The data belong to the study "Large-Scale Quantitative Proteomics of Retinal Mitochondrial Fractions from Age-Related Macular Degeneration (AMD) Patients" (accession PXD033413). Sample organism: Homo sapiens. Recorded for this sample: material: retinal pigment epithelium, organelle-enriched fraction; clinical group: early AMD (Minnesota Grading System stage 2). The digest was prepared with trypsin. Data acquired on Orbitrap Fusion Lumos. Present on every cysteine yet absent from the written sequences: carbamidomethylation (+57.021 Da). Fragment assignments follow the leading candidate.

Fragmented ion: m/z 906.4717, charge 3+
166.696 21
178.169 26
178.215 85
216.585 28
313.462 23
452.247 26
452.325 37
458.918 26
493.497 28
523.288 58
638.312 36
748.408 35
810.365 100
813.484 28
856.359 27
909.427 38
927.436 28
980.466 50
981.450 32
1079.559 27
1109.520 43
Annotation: 452.25 (y4+); 523.29 (y5+); 638.31 (y6+); 810.37 (y8+); 909.43 (y9+); 980.47 (y10+); 1109.52 (y11+); 452.33 (b4+); 813.48 (b7+); 748.41 (b15++)
Ranking:
1. KPLLPYTPGSDVAGVIEAVGDN[Deamidated]ASAFK	probable, 90%
Chemical formula: C123H193N29O40 | Precursor error: -1.0 ppm | Bond coverage: 10 of 26 | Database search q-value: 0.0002 | Protein: Quinone oxidoreductase (CRYZ, Q08257) | Residues: 62-88 | Species: Homo sapiens | Measured neutral mass: 2716.393 Da